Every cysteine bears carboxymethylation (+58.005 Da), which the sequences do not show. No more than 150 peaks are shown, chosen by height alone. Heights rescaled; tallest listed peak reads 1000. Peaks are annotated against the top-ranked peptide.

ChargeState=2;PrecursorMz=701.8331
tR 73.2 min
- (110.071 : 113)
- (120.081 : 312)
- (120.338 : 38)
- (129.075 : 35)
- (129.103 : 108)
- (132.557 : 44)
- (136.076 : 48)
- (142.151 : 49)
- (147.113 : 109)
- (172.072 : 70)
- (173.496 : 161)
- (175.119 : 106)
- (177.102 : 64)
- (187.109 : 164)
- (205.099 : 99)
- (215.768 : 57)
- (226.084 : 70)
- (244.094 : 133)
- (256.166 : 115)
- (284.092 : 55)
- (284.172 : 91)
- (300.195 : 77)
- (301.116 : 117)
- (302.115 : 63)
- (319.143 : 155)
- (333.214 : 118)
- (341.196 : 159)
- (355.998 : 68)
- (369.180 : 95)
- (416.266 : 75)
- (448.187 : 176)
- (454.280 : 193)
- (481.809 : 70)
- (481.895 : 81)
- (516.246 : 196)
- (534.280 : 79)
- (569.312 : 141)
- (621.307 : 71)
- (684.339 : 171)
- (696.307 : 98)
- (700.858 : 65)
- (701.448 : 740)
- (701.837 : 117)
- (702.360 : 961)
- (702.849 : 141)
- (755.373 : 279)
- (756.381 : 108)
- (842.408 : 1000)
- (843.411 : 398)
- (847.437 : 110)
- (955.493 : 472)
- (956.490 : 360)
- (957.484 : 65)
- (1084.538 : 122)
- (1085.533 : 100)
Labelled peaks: 110.071 -> imm H, 120.081 -> imm F, 129.103 -> y1-H2O, 147.113 -> y1, 172.072 -> int(GN), 177.102 -> a2, 205.099 -> b2, 226.084 -> int(NE-H2O), 244.094 -> int(NE), 284.172 -> y2, 301.116 -> int(GNE), 302.115 -> b3-NH3, 319.143 -> b3, 341.196 -> y3, 369.180 -> y7-H2O++, 448.187 -> b4, 454.280 -> y4, 569.312 -> y5, 684.339 -> y6, 701.837 -> precursor++, 755.373 -> y7, 756.381 -> y7 isotope, 842.408 -> y8, 843.411 -> y8 isotope, 955.493 -> y9, 956.490 -> y9 isotope, 1084.538 -> y10, 1085.533 -> y10 isotope
Candidate peptides:
1. FGNELSADDLGHK (confidence 0.99)
Theoretical neutral mass: 1401.6525 Da; Explained intensity: 58%; Organism: Homo sapiens; Measured neutral mass: 1401.652 Da

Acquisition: The sample analysed here came from Homo sapiens. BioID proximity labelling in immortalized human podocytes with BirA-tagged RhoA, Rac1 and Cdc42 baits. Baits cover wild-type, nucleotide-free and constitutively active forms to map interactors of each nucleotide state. The sample: material: immortalized podocytes, streptavidin pulldown; treatment: BioID bait Rac1; genotype: wild type. Cleaved with trypsin. What were the spectra measured on? Orbitrap Fusion.